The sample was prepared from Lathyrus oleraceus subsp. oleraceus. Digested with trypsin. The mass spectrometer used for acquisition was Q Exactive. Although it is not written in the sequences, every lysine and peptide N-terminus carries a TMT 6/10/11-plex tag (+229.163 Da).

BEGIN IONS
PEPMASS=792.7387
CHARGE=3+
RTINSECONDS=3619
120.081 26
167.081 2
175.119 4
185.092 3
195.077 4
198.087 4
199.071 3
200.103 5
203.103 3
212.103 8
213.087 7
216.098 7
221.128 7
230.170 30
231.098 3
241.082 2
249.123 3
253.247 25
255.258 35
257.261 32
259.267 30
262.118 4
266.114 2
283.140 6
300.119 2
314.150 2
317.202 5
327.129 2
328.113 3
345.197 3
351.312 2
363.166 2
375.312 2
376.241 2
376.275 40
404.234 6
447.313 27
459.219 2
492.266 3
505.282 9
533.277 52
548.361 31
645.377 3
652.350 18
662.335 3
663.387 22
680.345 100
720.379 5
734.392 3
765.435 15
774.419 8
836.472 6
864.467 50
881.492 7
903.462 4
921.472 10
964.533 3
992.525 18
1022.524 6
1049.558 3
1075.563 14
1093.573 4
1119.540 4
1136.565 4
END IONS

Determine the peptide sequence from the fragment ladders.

The precursor at m/z 792.7387, charge 3+, has a neutral mass of 2375.194 Da.

y ions: C-terminus first, starting mass water plus a proton (19.018):
y1 376.275: +357.257 = K(+229.16)
y2 447.313: +71.038 = A
y3 548.361: +101.048 = T
y4 663.387: +115.026 = D
y6 921.472: +258.085 = tentatively E + E
y7 1022.524: +101.052 = T
y8 1136.565: +114.041 = N
Going from the last y ion to the whole peptide (MH+): 1239.64 = a gap of unknown composition

Take a proton (1.007) as the start and read the b series from the N-terminus:
b1 317.202: +316.195 = S with the terminal +229.16
b2 404.234: +87.032 = S
b3 533.277: +129.043 = E
b4 680.345: +147.068 = F
b6 864.467: +184.122 = a gap that could be A + L/I
b7 992.525: +128.058 = Q
b8 1093.573: +101.048 = T

Between the cleavages of b 1093.573 and y 1136.565, by the precursor mass: 147.07 = F

Putting the steps together: SSEF[gap 184.122]QTFNT[gap 258.085]DTAK. This is not a full sequence.

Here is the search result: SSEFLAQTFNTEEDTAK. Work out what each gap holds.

The gap of 184.122 is LA, calculated 184.121.
The gap of 258.085 is EE, calculated 258.085.
Total: 2375.190 Da calculated, 2375.194 Da from the precursor.

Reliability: confident, 99%
Peak annotations: y1 at 376.275; y2 at 447.313; y3 at 548.361; y4 at 663.387; y6 at 921.472; y7 at 1022.524; y8 at 1136.565; b1 at 317.202; b2 at 404.234; b3 at 533.277; b4 at 680.345; b6 at 864.467; b7 at 992.525; b8 at 1093.573; y4-18 at 645.377; y5-18 at 774.419; y6-18 at 903.462; y8-17 at 1119.540; b4-18 at 662.335; b8-18 at 1075.563; a2 at 376.241; a3 at 505.282; a4 at 652.350; a6 at 836.472; a7 at 964.533; internal-NT-18 at 198.087; internal-AQ at 200.103; internal-TE-28 at 203.103; internal-TE-18 at 213.087; internal-NT at 216.098; internal-TF-28 at 221.128; internal-TE at 231.098; internal-TF at 249.123; internal-FN at 262.118; internal-TFN at 363.166; imm(F) at 120.081; intact tag at 230.170